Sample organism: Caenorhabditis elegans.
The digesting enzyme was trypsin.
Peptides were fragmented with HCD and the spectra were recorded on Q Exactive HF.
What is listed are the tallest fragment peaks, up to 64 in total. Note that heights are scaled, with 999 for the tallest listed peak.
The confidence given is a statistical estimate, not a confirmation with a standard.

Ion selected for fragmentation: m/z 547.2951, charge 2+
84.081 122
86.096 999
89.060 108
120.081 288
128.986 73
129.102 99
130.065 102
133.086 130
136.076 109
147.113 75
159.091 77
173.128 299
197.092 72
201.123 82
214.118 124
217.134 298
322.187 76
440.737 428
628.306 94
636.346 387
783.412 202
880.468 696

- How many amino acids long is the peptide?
  9 residues.

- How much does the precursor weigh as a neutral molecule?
  M = (m/z − 1.00728) × 2 = 1092.576 Da.

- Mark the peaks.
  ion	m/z
y2 +FR	322.19
y5 +NSI	636.35
y6 +F	783.41
y7 +P	880.47
y7²⁺	440.74
b2 +VN	214.12
b2-NH3	197.09
int(SI-CO)	173.13
int(SI)	201.12
immonium L/I	86.10
immonium F	120.08

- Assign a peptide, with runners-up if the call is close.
  VNPFNSIFR, strong, 95%

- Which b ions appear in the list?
  b2.